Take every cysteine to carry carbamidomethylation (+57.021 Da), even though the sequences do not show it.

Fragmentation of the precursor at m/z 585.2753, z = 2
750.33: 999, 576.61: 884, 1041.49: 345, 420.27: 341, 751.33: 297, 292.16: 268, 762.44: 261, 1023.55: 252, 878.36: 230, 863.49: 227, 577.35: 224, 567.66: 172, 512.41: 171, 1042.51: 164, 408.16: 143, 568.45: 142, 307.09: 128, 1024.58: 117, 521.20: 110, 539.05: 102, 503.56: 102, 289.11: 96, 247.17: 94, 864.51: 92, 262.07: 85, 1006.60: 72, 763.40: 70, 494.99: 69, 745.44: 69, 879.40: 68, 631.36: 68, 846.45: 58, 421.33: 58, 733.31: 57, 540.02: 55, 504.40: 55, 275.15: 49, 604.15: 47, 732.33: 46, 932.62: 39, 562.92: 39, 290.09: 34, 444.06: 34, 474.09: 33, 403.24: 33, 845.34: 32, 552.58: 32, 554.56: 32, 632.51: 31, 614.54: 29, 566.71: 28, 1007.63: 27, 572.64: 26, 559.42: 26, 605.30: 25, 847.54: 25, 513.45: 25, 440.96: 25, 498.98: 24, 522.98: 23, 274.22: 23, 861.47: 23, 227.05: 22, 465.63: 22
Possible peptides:
* KYKPNMTCQ, probability 99%
Mods: only the fixed ones
Elemental formula: C49H80N14O15S2
Share of listed intensity explained: 78%
Organism: Bacillus subtilis
Measured neutral mass: 1168.536 Da
Order taken from the database: P4-N5
Fragment matches:
274.22	b(2)-H2O
275.15	b(2)-NH3
289.11	y(2)-H2O
292.16	b(2)
307.09	y(2)
403.24	b(3)-NH3
408.16	y(3)
420.27	b(3)
421.33	b(3) M+1
512.41	b(8)++ or y(8)-H2O++
521.20	y(4)-H2O or y(8)++
539.05	y(4)
576.61	precursor-H2O++
631.36	b(5)
632.51	b(5) M+1
732.33	y(6)-H2O
733.31	y(6)-NH3
745.44	b(6)-NH3
750.33	y(6)
751.33	y(6) M+1
762.44	b(6)
763.40	b(6) M+1
846.45	b(7)-NH3
847.54	b(7)-NH3 M+1
861.47	y(7)-NH3
863.49	b(7)
864.51	b(7) M+1
878.36	y(7)
879.40	y(7) M+1
1023.55	b(8)
1024.58	b(8) M+1
1041.49	y(8)
1042.51	y(8) M+1

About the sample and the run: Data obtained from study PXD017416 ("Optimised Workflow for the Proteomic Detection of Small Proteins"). Sampled organism(s): Bacillus subtilis subsp. subtilis str. 168. Conditions of this sample: strain: 168 trp+; material: cells (intracellular proteins); extract: Arg-C digest; method: LTQ Orbitrap Elite, CID. Peptides were fragmented with CID. The fragment scans are low resolution (about ±0.5 m/z).